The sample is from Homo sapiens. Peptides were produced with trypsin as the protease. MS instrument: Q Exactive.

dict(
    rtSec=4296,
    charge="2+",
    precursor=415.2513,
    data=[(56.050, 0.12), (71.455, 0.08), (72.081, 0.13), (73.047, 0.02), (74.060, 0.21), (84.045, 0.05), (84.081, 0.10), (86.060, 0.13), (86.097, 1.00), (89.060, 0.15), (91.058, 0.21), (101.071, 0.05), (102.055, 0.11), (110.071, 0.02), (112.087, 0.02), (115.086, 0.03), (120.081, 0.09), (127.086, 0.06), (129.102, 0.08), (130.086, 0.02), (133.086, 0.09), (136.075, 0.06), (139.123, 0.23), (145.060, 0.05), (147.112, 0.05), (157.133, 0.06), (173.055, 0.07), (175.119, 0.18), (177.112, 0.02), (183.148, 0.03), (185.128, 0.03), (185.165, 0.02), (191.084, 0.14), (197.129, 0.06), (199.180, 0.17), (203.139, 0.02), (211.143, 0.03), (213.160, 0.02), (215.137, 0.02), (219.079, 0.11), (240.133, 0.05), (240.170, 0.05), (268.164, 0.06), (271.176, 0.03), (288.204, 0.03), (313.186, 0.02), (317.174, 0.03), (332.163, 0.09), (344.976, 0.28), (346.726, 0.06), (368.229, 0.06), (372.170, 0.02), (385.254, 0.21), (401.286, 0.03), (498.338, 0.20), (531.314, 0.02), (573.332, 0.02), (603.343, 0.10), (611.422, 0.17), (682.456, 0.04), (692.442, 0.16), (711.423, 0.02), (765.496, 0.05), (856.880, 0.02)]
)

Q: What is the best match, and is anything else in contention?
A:
- M(ox)ALLPIR (99%)

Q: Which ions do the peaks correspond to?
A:
Imm-L/I: 86.097
y3: 385.254
y4: 498.338
y1: 175.119
y5: 611.422
a2: 191.084
b2: 219.079
b3: 332.163
b3-CH4SO: 268.164
y3-NH3: 368.229
y6: 682.456
y2-NH3: 271.176
y2: 288.204
Imm-R-NH3: 112.087

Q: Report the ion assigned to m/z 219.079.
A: m/z 219.079 represents b2, namely the first 2 residues (MA), charge 1+.

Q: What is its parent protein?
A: Actin-related protein 2/3 complex subunit 3 (ARPC3, O15145), residues 19 to 25.